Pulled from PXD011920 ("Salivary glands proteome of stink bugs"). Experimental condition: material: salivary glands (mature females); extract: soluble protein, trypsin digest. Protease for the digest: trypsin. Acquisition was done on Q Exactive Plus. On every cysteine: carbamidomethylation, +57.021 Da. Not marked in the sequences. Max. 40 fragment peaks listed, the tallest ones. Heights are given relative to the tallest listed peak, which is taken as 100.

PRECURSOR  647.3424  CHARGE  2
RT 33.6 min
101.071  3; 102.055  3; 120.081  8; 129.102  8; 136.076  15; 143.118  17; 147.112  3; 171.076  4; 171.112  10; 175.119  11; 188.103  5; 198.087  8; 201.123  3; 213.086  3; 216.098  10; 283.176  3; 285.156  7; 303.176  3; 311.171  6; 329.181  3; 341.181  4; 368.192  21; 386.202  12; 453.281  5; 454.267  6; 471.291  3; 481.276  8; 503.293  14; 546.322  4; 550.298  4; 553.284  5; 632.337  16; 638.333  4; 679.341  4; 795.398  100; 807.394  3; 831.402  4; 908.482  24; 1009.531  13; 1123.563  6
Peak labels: {"Imm-Q": 101.07, "Imm-E": 102.06, "Imm-Y": 136.08, "y1+": 175.12, "y2+": 303.18, "b3-H2O+": 368.19, "b3+": 386.20, "b4-H2O+": 481.28, "precursor-H2O++": 638.33, "y6+": 795.40, "y7+": 908.48}
Candidate: KQEILQ[Deamidated]SYQR
Assignment confidence: very likely, 90%
Share of listed intensity explained: 52% | Backbone bonds with an ion: 4 of 9 | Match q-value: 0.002 | Neutral mass: 1292.670 Da